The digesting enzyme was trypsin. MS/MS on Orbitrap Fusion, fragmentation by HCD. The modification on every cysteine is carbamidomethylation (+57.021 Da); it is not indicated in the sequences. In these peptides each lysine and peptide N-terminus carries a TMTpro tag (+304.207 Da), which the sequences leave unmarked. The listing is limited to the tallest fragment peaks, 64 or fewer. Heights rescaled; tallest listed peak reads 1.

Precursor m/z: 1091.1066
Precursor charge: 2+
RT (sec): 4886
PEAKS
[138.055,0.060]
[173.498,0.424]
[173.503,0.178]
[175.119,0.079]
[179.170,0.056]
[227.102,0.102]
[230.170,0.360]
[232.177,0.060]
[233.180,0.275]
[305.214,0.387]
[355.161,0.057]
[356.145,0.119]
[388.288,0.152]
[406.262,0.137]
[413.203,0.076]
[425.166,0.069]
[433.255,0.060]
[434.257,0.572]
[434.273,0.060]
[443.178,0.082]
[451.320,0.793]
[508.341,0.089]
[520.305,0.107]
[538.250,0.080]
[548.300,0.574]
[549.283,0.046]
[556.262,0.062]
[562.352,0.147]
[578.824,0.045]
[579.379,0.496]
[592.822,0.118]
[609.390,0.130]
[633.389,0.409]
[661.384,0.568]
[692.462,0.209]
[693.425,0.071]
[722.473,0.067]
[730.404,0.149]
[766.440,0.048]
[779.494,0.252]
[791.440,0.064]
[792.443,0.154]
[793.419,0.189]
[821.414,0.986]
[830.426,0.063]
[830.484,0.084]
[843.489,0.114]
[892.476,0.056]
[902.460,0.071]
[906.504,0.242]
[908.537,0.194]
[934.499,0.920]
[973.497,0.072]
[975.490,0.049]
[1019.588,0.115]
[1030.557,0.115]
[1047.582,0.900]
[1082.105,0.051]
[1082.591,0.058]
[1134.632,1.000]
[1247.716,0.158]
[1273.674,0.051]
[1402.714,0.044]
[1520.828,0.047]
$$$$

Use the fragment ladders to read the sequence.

The 2+ precursor at m/z 1091.1066 corresponds to a neutral mass of 2180.199 Da.

The y-ion series, read from the C-terminus, with a start of 19.018 (water plus a proton):
y1 451.320: +432.302 = K(+304.21)
y2 579.379: +128.059 = Q
y3 692.462: +113.083 = L/I
y4 779.494: +87.032 = S
y5 908.537: +129.043 = E
y7 1134.632: +226.095 = a gap, perhaps E + P
y8 1247.716: +113.084 = L/I
y10 1520.828: +273.112 = a gap, perhaps C(+57.02) + L/I, or S + W
Spacing between the final y ion and MH+: 660.38 = an open gap

Beginning at a proton (1.007), read the b ions from the N-terminus:
b1 434.257: +433.250 = E with the terminal +304.21
b2 548.300: +114.043 = N
b3 661.384: +113.084 = L/I
b4 821.414: +160.030 = C(+57.02)
b5 934.499: +113.085 = L/I
b6 1047.582: +113.083 = L/I
b8 1273.674: +226.092 = a gap, perhaps E + P
b9 1402.714: +129.040 = E

Combined: ENLCLL{226.092}ESLQK. These steps give only the mass of each gap. L stands for leucine or isoleucine, which have the same mass.

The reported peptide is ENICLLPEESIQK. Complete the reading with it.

226.092 Da is PE, whose residues add up to 226.095.
Calculated mass 2180.201 Da; observed 2180.199 Da.

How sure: 99%
Matched peaks: y1 = 451.320; y2 = 579.379; y3 = 692.462; y4 = 779.494; y5 = 908.537; y7 = 1134.632; y8 = 1247.716; y10 = 1520.828; b1 = 434.257; b2 = 548.300; b3 = 661.384; b4 = 821.414; b5 = 934.499; b6 = 1047.582; b8 = 1273.674; b9 = 1402.714; y2-NH3 = 562.352; b6-NH3 = 1030.557; a1 = 406.262; a2 = 520.305; a3 = 633.389; a4 = 793.419; a5 = 906.504; a6 = 1019.588; precursor-H2O++ = 1082.105; precursor-NH3++ = 1082.591; internal PE = 227.102; internal PEE = 356.145; internal PEES = 443.178; internal PEESI = 556.262; intact tag = 305.214